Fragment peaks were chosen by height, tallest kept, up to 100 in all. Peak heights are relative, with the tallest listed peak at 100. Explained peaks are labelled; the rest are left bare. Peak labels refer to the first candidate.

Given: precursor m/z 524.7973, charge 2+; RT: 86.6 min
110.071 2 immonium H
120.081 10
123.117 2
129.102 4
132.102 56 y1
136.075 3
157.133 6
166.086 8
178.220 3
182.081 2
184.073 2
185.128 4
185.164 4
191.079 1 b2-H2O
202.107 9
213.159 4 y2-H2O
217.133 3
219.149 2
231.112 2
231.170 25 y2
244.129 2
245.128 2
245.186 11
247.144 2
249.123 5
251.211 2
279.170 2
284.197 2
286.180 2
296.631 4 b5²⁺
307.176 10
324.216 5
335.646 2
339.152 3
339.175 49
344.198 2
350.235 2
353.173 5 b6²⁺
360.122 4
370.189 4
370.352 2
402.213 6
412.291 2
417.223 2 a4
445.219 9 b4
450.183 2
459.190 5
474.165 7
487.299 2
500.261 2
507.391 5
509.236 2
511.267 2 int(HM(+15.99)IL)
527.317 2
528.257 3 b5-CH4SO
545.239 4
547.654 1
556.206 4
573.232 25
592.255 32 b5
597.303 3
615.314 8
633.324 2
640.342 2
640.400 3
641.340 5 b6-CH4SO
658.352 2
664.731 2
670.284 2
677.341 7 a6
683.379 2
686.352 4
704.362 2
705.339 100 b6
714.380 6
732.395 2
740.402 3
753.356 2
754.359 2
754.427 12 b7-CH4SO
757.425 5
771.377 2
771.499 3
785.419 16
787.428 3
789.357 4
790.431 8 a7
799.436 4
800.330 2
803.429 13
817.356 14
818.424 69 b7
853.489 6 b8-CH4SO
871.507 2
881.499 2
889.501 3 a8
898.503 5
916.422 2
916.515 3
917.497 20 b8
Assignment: (-17.03)-QPVHM(+15.99)ILVL, 0.95
Mods: cyclisation to pyroglutamate on the N-terminus and oxidation on M5
Theoretical neutral mass: 1047.5787 Da
Precursor mass error: +1.3 ppm
Share of listed intensity explained: 50%
Bonds covered: 5 of 8
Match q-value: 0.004
Taxon: Homo sapiens
Likely co-fragmented peptide: NPDM(+15.99)VPFVL [z=2] - b4 474.165, b5 573.232, b6 670.284, b7 817.356, b8 916.422

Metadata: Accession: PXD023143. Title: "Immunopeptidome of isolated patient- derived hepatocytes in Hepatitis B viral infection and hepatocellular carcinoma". Sample from Homo sapiens. Sample details: extract: HLA-I bound peptides (immunoprecipitation). The peptides went into the measurement without being digested by a protease. Acquisition: HCD on Orbitrap Fusion Lumos.